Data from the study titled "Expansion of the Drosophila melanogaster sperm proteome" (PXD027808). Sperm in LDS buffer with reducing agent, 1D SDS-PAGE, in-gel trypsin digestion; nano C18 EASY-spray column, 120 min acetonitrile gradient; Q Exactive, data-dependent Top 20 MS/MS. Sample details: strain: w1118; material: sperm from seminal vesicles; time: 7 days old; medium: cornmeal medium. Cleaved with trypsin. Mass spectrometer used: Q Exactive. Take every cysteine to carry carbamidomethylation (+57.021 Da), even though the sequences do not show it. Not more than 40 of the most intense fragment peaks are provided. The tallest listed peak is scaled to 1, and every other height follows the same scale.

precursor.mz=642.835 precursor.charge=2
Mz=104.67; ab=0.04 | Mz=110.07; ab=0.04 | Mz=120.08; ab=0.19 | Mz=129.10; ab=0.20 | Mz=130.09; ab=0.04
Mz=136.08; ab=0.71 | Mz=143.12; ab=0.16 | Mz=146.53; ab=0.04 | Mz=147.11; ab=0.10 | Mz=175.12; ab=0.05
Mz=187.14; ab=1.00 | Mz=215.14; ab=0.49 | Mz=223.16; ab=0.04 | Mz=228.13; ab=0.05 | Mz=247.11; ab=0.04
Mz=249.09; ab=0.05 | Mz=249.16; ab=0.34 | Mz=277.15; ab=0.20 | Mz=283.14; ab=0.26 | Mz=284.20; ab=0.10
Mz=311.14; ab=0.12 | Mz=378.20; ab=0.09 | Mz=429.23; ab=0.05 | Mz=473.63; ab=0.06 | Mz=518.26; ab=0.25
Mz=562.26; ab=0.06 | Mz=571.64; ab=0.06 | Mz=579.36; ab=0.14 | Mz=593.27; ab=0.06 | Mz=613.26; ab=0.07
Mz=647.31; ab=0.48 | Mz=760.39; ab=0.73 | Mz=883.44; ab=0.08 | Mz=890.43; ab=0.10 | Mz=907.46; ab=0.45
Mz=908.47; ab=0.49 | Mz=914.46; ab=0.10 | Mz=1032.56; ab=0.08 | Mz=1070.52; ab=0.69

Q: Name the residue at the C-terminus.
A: R (arginine).

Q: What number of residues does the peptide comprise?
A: 10 residues in total.

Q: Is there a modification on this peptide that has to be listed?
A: No modifications to list.

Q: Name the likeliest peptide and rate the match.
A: TLYFLETQNR, probability 99%

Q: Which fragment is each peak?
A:
120.08,F immonium
136.08,Y immonium
175.12,y1
187.14,a2
215.14,b2
249.16,int LY-CO
277.15,int LY
283.14,int YF-CO
311.14,int YF
378.20,b3
518.26,y4
647.31,y5
760.39,y6
890.43,y7-NH3
907.46,y7
1070.52,y8

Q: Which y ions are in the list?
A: y1, y4, y5, y6, y7 and y8.

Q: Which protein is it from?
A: FI06016p (CG15287-RA, B5RIX4), residues 1339 to 1348 (shared; other genes: 1).

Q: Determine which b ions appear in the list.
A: b2 and b3.